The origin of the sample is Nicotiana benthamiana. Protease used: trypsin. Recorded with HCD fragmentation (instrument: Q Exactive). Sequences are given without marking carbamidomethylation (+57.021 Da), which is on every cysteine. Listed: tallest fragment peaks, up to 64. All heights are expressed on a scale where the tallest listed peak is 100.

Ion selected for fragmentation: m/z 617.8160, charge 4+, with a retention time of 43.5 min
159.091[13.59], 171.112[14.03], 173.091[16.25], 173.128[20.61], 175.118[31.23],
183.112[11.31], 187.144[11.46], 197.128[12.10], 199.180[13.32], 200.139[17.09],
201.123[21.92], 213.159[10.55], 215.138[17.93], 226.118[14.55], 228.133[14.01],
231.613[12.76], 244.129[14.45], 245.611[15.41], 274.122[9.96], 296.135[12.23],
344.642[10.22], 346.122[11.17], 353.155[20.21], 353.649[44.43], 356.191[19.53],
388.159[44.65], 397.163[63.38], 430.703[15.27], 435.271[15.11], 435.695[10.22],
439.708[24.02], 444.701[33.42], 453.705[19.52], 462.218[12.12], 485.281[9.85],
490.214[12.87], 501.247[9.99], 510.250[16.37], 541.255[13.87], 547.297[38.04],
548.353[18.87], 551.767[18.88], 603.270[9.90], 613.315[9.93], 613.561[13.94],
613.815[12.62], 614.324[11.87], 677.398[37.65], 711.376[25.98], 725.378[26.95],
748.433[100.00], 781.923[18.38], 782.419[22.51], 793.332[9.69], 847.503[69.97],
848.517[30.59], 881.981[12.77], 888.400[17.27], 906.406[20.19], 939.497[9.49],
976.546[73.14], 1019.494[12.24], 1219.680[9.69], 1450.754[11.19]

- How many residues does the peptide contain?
  It contains 22 residues.

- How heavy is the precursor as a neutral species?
  Evaluating 4 × (m/z − 1.00728) gives 2467.235 Da.

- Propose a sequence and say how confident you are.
    HGSAHTDSIITEDKEVAELFLR (0.99)

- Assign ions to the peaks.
  748.433 → y6
976.546 → y8
847.503 → y7
397.163 → b8(2+)
388.159 → b8-H2O(2+)
353.649 → b7(2+)
677.398 → y5
444.701 → b9-H2O(2+)
175.118 → y1
725.378 → y12(2+)
782.419 → y13(2+) M+1
201.123 → internal-SI
173.128 → internal-SI-CO
353.155 → b4
906.406 → b9
453.705 → b9(2+)
551.767 → b11-H2O(2+)
548.353 → y4
781.923 → y13(2+)
215.138 → internal-IT
888.400 → b9-H2O
510.250 → b10(2+)
245.611 → b5(2+)
435.271 → y3
244.129 → internal-DK
171.112 → internal-VA
613.561 → p-NH3(4+)
541.255 → b15(3+)
490.214 → b5
881.981 → y15(2+)
613.815 → p-NH3(4+) M+1
1019.494 → b10
296.135 → b6(2+)
462.218 → a5
197.128 → internal-IT-H2O
187.144 → internal-IT-CO
183.112 → internal-SI-H2O
346.122 → internal-TED
344.642 → b7-H2O(2+)
501.247 → b10-H2O(2+)
613.315 → p-H2O(4+)
1219.680 → y10
939.497 → y16(2+)

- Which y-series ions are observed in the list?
  y1, y3, y4, y5, y6, y7, y8, y10, y12, y13, y15 and y16.

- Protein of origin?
  Delta-1-pyrroline-5-carboxylate synthase-like (LOC104226290, A0A1U7W967, Nicotiana sylvestris), residues 65 to 86 (shared; other genes: 2).

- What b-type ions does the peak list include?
  b4, b5, b6, b7, b8, b9, b10 and b15.